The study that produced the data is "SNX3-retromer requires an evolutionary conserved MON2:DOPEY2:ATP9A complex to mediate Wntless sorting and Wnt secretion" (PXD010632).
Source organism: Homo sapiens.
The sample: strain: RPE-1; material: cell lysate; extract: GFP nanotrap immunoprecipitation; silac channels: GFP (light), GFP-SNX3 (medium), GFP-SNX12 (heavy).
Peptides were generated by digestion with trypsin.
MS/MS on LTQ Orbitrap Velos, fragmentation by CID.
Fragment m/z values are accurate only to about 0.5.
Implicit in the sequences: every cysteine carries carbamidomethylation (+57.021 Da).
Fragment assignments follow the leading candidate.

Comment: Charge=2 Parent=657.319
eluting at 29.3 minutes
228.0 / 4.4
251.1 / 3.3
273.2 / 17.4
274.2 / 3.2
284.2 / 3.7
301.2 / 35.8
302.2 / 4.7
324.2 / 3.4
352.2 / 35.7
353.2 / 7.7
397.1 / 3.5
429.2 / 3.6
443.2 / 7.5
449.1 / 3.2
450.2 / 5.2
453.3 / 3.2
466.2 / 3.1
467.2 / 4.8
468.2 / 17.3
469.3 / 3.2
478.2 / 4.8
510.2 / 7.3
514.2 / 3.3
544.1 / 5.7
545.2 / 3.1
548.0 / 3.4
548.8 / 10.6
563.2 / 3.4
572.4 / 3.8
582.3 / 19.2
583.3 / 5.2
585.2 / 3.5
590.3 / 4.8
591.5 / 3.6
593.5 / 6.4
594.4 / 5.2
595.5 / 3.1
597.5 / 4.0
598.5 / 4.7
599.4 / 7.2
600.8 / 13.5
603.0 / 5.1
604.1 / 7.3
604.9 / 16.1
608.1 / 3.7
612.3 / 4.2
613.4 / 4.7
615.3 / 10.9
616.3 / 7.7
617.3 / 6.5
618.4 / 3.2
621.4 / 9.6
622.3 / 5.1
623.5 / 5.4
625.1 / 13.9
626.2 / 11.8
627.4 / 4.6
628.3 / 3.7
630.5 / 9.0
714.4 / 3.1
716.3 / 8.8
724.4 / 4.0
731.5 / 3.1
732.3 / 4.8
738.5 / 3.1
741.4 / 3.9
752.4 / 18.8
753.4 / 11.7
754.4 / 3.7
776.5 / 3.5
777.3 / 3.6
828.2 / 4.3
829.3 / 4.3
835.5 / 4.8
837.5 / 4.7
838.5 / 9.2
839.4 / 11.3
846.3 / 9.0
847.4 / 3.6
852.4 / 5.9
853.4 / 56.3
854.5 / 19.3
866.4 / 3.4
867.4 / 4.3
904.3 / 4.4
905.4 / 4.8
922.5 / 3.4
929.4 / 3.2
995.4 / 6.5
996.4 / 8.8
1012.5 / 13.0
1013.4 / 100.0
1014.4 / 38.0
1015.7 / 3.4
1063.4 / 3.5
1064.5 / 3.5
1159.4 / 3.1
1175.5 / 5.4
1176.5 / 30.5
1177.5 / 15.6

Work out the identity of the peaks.
468.2 (y4), 582.3 (y5), 752.4 (y7), 853.4 (y8), 1013.4 (y9), 1176.5 (y10), 301.2 (b2), 732.3 (b6), 846.3 (b7), 450.2 (y4-H2O), 835.5 (y8-H2O), 995.4 (y9-H2O), 996.4 (y9-NH3), 443.2 (b3-H2O), 544.1 (b4-H2O), 714.4 (b6-H2O), 829.3 (b7-NH3), 273.2 (a2), 469.3 (y4+i), 583.3 (y5+i), 753.4 (y7+i), 847.4 (b7+i), 854.5 (y8+i), 1014.4 (y9+i), 1177.5 (y10+i)

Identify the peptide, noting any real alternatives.
HYCTVANPVSR(+10.01)
Confidence: 98%

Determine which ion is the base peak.
The ion at m/z 1013.4 is y9, corresponding to the last 9 residues (CTVANPVSR), charge 1+.

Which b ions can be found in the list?
b2, b6 and b7.